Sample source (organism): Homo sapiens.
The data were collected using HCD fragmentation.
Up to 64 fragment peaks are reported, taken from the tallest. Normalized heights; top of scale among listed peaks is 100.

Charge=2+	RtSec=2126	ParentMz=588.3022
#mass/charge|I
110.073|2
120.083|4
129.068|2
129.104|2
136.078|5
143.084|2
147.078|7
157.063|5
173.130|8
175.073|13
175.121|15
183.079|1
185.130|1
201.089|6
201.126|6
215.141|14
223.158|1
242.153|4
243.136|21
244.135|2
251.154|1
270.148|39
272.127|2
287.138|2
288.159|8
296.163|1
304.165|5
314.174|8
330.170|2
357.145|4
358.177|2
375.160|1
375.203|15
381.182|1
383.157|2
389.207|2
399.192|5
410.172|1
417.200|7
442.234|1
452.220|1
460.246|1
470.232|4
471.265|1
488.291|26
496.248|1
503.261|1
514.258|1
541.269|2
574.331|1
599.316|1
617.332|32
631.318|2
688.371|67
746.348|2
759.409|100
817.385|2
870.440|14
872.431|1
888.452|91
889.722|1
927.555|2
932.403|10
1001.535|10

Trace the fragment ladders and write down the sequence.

The precursor sits at m/z 588.3022 with charge 2+, so the neutral mass is 1174.590 Da.

From the C-terminus, the y series, with water plus one proton (19.018) as its origin:
y1 175.121: +156.103 = R
y2 304.165: +129.044 = E
y3 375.203: +71.038 = A
y4 488.291: +113.088 = L/I
y5 617.332: +129.041 = E
y6 688.371: +71.039 = A
y7 759.409: +71.038 = A
y8 888.452: +129.043 = E
y9 1001.535: +113.083 = L/I
Gap from the last y ion to MH+: 174.06 = maybe S + S

b ions: N-terminus first, starting mass one proton (1.007):
b2 175.073: +174.066 = maybe S + S
b3 288.159: +113.086 = L/I
b4 417.200: +129.041 = E

Result: [174.066]LEAAELAER, incomplete where a mass is shown. L is written for L/I.

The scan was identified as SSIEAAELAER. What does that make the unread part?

174.066: SS, 174.064 by calculation
Its calculated mass is 1174.583 Da, and the precursor gives 1174.590.

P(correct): 99%
Annotation: 143.084: int AA, 147.078: a2, 157.063: b2-H2O, 173.130: int SI-CO, 175.073: b2, 175.121: y1, 183.079: int EA-H2O, 185.130: int LA, 201.089: int EA, 201.126: int SI, 215.141: int IE-CO, 243.136: int IE, 270.148: b3-H2O, 272.127: int EAA, 287.138: y2-NH3, 288.159: b3, 296.163: int IEA-H2O, 304.165: y2, 314.174: int IEA, 330.170: int SIE, 358.177: y3-NH3, 375.203: y3, 389.207: a4, 399.192: b4-H2O, 417.200: b4, 470.232: b5-H2O, 471.265: y4-NH3, 488.291: y4, 541.269: b6-H2O, 599.316: y5-H2O, 617.332: y5, 688.371: y6, 759.409: y7, 870.440: y8-H2O, 888.452: y8, 1001.535: y9